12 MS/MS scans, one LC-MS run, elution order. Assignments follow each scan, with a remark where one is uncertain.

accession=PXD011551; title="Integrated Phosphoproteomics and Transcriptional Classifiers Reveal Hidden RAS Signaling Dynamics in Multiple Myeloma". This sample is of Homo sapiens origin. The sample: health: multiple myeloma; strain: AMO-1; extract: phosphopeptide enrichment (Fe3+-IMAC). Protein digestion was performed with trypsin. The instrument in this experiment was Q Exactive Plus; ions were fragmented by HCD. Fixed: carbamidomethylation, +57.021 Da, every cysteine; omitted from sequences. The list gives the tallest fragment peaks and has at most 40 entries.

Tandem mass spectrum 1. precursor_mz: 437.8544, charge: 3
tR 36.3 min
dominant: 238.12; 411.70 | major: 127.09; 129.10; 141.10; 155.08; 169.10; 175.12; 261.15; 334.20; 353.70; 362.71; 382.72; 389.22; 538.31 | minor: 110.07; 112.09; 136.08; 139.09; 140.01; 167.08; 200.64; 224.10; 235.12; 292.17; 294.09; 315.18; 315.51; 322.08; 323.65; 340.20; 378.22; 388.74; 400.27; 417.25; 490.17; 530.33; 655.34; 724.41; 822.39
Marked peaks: 175.12 = y1+ +R, 400.27 = y3+ +PK, 200.64 = y3++, 822.39 = y7+, 411.70 = y7++, 155.08 = b2+ +GP, 322.08 = b3+ +S[Phospho], 490.17 = b5+ +PA, 724.41 = y7-H3PO4+, 362.71 = y7-H3PO4++, 224.10 = b3-H3PO4+, 127.09 = a2+, 294.09 = a3+, 112.09 = immonium R-NH3
Call: GPS[Phospho]PAPASS[Phospho]PKR
Probability: 0.60
Also possible: GPS[Phospho]PAPAS[Phospho]SPKR (confidence 0.30)

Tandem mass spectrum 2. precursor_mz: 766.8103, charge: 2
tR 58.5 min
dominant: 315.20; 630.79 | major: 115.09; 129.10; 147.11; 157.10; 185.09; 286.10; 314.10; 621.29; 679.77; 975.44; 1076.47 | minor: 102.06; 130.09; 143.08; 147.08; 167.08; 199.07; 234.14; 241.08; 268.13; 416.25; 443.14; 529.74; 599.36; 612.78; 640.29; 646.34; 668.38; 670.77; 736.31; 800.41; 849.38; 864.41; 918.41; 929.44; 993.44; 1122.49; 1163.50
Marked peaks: 147.11 = y1+ +K, 234.14 = y2+ +S, 621.29 = y6+, 736.31 = y7+ +D, 849.38 = y8+ +L, 679.77 = y13++, 129.10 = y1-H2O+, 130.09 = y1-NH3+, 918.41 = y9-H3PO4+, 975.44 = y10-H3PO4+, 1076.47 = y11-H3PO4+, 1163.50 = y12-H3PO4+, 630.79 = y13-H3PO4++, 670.77 = y13-H2O++, 147.08 = a2+, 157.10 = internal-SP-CO, 167.08 = internal-SP-H2O, 185.09 = internal-SP, 102.06 = immonium E
Call: SSPSTGS[Phospho]LDSGNESK
Probability: 0.65
Also possible: SSPST[Phospho]GSLDSGNESK (confidence 0.30)

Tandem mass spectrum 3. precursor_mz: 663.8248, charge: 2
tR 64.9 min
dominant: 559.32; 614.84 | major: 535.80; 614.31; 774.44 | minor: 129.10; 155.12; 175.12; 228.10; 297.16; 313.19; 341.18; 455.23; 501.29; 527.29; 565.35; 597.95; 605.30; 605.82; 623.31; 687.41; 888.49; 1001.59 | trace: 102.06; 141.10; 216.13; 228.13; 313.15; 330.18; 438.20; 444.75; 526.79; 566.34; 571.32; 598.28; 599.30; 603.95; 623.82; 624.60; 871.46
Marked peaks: 175.12 = y1+ +R, 559.32 = y5+, 687.41 = y6+ +K, 774.44 = y7+ +S, 888.49 = y8+ +N, 444.75 = y8++, 501.29 = y9++ +L, 871.46 = y8-NH3+, 535.80 = y10-H3PO4++, 571.32 = y11-H3PO4++, 228.10 = b3-H3PO4+, 341.18 = b4-H3PO4+, 455.23 = b5-H3PO4+, 614.84 = p-H3PO4++, 216.13 = internal-SK, 228.13 = internal-LN, 313.19 = internal-SKP, 330.18 = internal-NSK
Call: SAS[Phospho]LNSKPSSLR
Probability: 0.99

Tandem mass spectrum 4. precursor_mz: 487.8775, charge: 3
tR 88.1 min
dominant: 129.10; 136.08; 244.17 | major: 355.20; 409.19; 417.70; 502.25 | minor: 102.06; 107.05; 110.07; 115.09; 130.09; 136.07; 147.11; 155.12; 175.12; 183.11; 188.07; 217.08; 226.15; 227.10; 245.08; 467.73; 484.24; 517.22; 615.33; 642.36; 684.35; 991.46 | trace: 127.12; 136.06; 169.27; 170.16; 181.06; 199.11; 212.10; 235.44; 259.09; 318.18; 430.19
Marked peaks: 147.11 = y1+ +K, 244.17 = y2+ +P, 502.25 = y4+ +EE, 615.33 = y5+ +L, 430.19 = b4+, 517.22 = b5+ +S, 129.10 = y1-H2O+, 130.09 = y1-NH3+, 226.15 = y2-H2O+, 355.20 = y3-H2O+, 484.24 = y4-H2O+, 684.35 = y6-H3PO4+, 467.73 = y8-H3PO4++, 991.46 = y9-H3PO4+, 227.10 = b2-NH3+, 217.08 = internal-DE-CO, 245.08 = internal-DE, 259.09 = internal-EE, 102.06 = immonium E, 136.08 = immonium Y
Call: KDEGSYS[Phospho]LEEPK
Probability: 0.90

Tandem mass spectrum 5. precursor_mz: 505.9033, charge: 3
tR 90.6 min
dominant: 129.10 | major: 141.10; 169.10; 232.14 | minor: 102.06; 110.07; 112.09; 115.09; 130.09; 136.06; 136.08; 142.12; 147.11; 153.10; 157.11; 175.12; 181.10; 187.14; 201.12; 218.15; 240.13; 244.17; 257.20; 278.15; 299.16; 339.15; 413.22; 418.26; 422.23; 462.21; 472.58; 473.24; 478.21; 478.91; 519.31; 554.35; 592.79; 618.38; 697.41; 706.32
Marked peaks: 147.11 = y1+ +K, 218.15 = y2+ +A, 418.26 = y4+ +SL, 519.31 = y5+ +T, 618.38 = y6+ +V, 129.10 = y1-H2O+, 130.09 = y1-NH3+, 201.12 = y2-NH3+, 240.13 = b2-NH3+, 473.24 = p-H3PO4+++, 102.06 = immonium E
Call: KQS[Phospho]TDEEVTSLAK
Probability: 0.55
Also possible: KQST[Phospho]DEEVTSLAK (confidence 0.35)

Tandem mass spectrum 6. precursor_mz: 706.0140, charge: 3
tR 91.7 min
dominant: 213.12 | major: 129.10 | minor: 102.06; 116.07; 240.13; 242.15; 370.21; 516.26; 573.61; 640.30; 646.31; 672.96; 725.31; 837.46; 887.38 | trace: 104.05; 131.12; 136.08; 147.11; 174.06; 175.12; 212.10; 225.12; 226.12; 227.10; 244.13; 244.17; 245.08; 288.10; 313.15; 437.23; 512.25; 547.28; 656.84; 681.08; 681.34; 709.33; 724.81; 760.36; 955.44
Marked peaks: 116.07 = y1+ +P, 213.12 = y2+ +P, 242.15 = b2+ +LQ, 370.21 = b3+ +Q, 646.31 = b11++, 225.12 = b2-NH3+, 837.46 = b8-H3PO4+, 212.10 = internal-PN, 313.15 = internal-PNT, 512.25 = internal-PNTQA, 104.05 = immonium M
Call: LQQAQKGT[Phospho]PMKPNTQATPP
Probability: 0.50
Also possible: LQQAQKGTPMKPNTQAT[Phospho]PP (confidence 0.30); LQQAQKGTPMKPNT[Phospho]QATPP (confidence 0.10)

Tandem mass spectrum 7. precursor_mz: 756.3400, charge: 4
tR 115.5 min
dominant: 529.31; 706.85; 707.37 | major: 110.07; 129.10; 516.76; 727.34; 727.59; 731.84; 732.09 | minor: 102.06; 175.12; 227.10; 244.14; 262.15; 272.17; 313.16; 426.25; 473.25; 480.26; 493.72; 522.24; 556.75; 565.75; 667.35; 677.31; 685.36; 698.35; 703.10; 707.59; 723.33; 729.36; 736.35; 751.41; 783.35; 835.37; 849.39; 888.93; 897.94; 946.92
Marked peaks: 175.12 = y1+ +R, 262.15 = y2+ +S, 529.31 = y5+ +PAV, 783.35 = y7+ +SS[Phospho], 677.31 = y12++, 946.92 = y17++, 244.14 = b2+ +RS, 849.39 = b7+, 493.72 = b8++ +H, 522.24 = b9++ +G, 565.75 = b10++ +S, 835.37 = b15++, 685.36 = y7-H3PO4+, 897.94 = y17-H3PO4++, 313.16 = b3-H3PO4+, 426.25 = b4-H3PO4+, 751.41 = b7-H3PO4+, 473.25 = b9-H3PO4++, 516.76 = b10-H3PO4++, 556.75 = b10-H2O++, 729.36 = b14-H3PO4++, 731.84 = p-H3PO4++++, 227.10 = internal-PE, 102.06 = immonium E, 110.07 = immonium H, 732.09 = p-H3PO4++++ iso1
Call: RSS[Phospho]LPLDHGSPAQENPESEKSS[Phospho]PAVSR
Probability: 0.60
Also possible: RSS[Phospho]LPLDHGSPAQENPESEKS[Phospho]SPAVSR (confidence 0.15); RS[Phospho]SLPLDHGSPAQENPESEKSS[Phospho]PAVSR (confidence 0.15)

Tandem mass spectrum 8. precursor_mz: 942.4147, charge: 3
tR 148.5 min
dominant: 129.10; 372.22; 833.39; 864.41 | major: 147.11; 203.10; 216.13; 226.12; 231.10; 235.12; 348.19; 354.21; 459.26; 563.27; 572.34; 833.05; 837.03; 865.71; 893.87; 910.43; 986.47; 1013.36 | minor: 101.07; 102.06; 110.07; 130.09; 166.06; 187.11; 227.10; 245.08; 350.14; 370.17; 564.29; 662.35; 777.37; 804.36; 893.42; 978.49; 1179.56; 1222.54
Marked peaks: 147.11 = y1+ +K, 372.22 = y3+ +PQ, 459.26 = y4+ +S, 572.34 = y5+ +L, 865.71 = y23+++, 231.10 = b2+ +TE, 129.10 = y1-H2O+, 130.09 = y1-NH3+, 354.21 = y3-H2O+, 986.47 = y9-H3PO4+, 203.10 = a2+, 350.14 = internal-PHD, 101.07 = immonium Q, 102.06 = immonium E, 110.07 = immonium H
Call: TEPHDSDCSVDLGISKS[Phospho]TEDLSPQK
Probability: 0.45
Also possible: TEPHDSDCSVDLGISKST[Phospho]EDLSPQK (confidence 0.25); TEPHDSDCSVDLGIS[Phospho]KSTEDLSPQK (confidence 0.10)

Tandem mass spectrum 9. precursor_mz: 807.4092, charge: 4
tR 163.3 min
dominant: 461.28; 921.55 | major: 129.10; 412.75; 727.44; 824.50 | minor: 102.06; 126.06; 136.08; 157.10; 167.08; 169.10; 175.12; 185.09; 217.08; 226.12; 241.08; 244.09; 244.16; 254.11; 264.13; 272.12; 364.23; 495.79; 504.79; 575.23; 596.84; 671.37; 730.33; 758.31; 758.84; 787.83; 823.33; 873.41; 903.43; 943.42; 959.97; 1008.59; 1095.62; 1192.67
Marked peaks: 175.12 = y1+ +R, 727.44 = y6+, 364.23 = y6++, 824.50 = y7+ +P, 412.75 = y7++, 921.55 = y8+ +P, 461.28 = y8++, 1008.59 = y9+ +S, 504.79 = y9++, 1095.62 = y10+ +S, 1192.67 = y11+ +P, 596.84 = y11++, 495.79 = y9-H2O++, 102.06 = a1+, 157.10 = internal-PS-CO, 167.08 = internal-PS-H2O, 169.10 = internal-PA, 185.09 = internal-PS, 226.12 = internal-PQ, 254.11 = internal-PSS-H2O, 272.12 = internal-PSS
Call: EGLKNQS[Phospho]PTEAEKPASSSLPSSPPPQLLTR
Probability: 0.40

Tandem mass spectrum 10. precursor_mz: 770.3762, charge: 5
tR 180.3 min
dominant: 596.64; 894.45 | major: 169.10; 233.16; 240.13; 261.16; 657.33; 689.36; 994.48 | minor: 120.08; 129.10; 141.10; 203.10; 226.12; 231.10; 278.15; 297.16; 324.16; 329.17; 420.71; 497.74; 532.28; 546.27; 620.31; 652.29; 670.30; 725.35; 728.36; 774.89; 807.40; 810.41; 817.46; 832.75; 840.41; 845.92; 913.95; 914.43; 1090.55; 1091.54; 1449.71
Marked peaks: 278.15 = y2+ +MK, 689.36 = y6+, 817.46 = y7+ +K, 1090.55 = y10+ +SAD, 1449.71 = y14+, 725.35 = y14++, 774.89 = y15++ +V, 810.41 = y16++ +A, 845.92 = y17++ +A, 894.45 = y18++ +P, 596.64 = y18+++, 832.75 = y26+++, 261.16 = b2+ +IF, 129.10 = y1-H2O+, 233.16 = a2+, 141.10 = internal-AP-CO, 169.10 = internal-AP, 203.10 = internal-ET-CO, 231.10 = internal-ET, 240.13 = internal-APA, 324.16 = internal-PPE, 120.08 = immonium F
Call: IFPPETSASVAAT[Phospho]PPPSTASAPAAVNSSASADKPLSNMK
Probability: 0.35
Also possible: IFPPETSAS[Phospho]VAATPPPSTASAPAAVNSSASADKPLSNMK (confidence 0.15); IFPPETS[Phospho]ASVAATPPPSTASAPAAVNSSASADKPLSNMK (confidence 0.10); IFPPETSASVAATPPPS[Phospho]TASAPAAVNSSASADKPLSNMK (confidence 0.10)

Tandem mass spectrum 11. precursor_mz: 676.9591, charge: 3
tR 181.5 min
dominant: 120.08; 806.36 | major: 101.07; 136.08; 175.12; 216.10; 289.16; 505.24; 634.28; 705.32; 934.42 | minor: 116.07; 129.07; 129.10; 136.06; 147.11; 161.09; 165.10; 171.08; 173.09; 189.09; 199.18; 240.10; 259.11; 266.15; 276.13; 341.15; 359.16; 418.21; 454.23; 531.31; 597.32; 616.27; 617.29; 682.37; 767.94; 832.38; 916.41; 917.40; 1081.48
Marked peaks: 175.12 = y1+ +R, 289.16 = y2+ +N, 418.21 = y3+ +E, 505.24 = y4+ +S, 634.28 = y5+ +E, 705.32 = y6+ +A, 806.36 = y7+ +T, 934.42 = y8+ +Q, 1081.48 = y9+ +F, 189.09 = b2+ +ST, 616.27 = y5-H2O+, 916.41 = y8-H2O+, 917.40 = y8-NH3+, 171.08 = b2-H2O+, 359.16 = b4-H3PO4+, 161.09 = a2+, 173.09 = internal-TA, 216.10 = internal-SQ, 276.13 = internal-QF, 101.07 = immonium Q, 120.08 = immonium F, 136.08 = immonium Y
Call: STS[Phospho]TLYSQFQTAESENR
Probability: 0.40
Also possible: STSTLYS[Phospho]QFQTAESENR (confidence 0.30); STST[Phospho]LYSQFQTAESENR (confidence 0.20)

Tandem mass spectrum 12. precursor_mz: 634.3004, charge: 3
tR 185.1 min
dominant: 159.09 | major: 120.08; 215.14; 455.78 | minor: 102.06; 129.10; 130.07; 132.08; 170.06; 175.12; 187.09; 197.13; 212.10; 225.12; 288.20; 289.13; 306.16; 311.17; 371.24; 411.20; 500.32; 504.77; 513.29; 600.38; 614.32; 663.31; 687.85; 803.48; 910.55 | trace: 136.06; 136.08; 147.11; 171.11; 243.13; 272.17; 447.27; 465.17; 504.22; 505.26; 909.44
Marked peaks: 175.12 = y1+ +R, 288.20 = y2+ +L, 504.77 = y8++, 243.13 = b2+ +EL, 663.31 = b5+ +WFS, 371.24 = y3-H3PO4+, 600.38 = y5-H3PO4+, 910.55 = y8-H3PO4+, 455.78 = y8-H3PO4++, 513.29 = y9-H3PO4++, 614.32 = y11-H3PO4++, 687.85 = y12-H3PO4++, 225.12 = b2-H2O+, 411.20 = b3-H2O+, 102.06 = a1+, 215.14 = a2+, 212.10 = internal-PN, 311.17 = internal-PNV, 120.08 = immonium F, 159.09 = immonium W
Call: ELWFSDDPNVTKT[Phospho]LR
Probability: 0.85
Also possible: ELWFSDDPNVT[Phospho]KTLR (confidence 0.15)